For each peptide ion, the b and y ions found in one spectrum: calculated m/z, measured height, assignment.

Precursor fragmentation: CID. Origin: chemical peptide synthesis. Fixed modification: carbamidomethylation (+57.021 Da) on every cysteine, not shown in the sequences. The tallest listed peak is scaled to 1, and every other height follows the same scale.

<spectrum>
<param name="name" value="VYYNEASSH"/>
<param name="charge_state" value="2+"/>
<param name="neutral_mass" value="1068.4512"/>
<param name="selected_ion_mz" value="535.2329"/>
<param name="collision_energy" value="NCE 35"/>
<peak_mz>807.327 263.139 644.263 401.178 330.141 485.699 404.167 426.202 970.390 669.288 740.325 243.109</peak_mz>
<i>1.000 0.300 0.220 0.160 0.100 0.080 0.070 0.060 0.060 0.050 0.040 0.020</i>
<assignment>"y7" "b2" "y6" "y4" "y3" "y8^2+" "y7^2+" "b3" "y8" "b5" "b6" "y2"</assignment>
</spectrum>

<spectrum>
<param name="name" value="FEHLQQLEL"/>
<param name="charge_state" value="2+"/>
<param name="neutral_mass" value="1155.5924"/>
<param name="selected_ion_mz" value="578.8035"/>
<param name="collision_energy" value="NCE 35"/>
<peak_mz>513.256 896.462 448.735 505.269 655.320 783.378 1025.505 261.145 502.287 374.229 392.193 527.261 630.346 277.118 414.177 880.489 1009.531 440.748 743.430</peak_mz>
<i>1.000 0.430 0.280 0.150 0.140 0.140 0.120 0.100 0.100 0.060 0.060 0.050 0.030 0.020 0.020 0.020 0.020 0.010 0.010</i>
<assignment>"b8^2+" "b7" "b7^2+" "y8^2+" "b5" "b6" "b8" "y2" "y4" "y3" "b6^2+" "b4" "y5" "b2" "b3" "y7" "y8" "y7^2+" "y6"</assignment>
</spectrum>

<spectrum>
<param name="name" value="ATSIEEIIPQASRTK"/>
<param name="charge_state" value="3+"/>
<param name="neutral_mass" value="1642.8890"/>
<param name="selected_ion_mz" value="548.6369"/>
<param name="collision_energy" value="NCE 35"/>
<peak_mz>736.409 636.351 692.893 491.294 571.830 394.225 507.309 787.442 173.092 450.767</peak_mz>
<i>1.000 0.172 0.121 0.081 0.081 0.051 0.040 0.040 0.030 0.030</i>
<assignment>"y13^2+" "y11^2+" "y12^2+" "y4" "y10^2+" "y7^2+" "y9^2+" "y7" "b2" "y8^2+"</assignment>
</spectrum>

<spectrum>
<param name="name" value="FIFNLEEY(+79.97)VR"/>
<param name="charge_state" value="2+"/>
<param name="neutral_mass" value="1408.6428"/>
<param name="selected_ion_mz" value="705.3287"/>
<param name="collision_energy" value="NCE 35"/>
<peak_mz>575.252 1149.498 1002.429 775.302 646.260 888.386 635.355 261.160 517.217 764.398 522.271 1235.538 408.228 893.440 1136.470 274.187 631.794 1262.582 444.697</peak_mz>
<i>1.000 0.820 0.650 0.510 0.410 0.360 0.340 0.230 0.230 0.160 0.130 0.130 0.110 0.070 0.070 0.060 0.060 0.040 0.020</i>
<assignment>"y8^2+" "y8" "y7" "y5" "y4" "y6" "b5" "b2" "y3" "b6" "b4" "b9" "b3" "b7" "b8" "y2" "y9^2+" "y9" "y6^2+"</assignment>
</spectrum>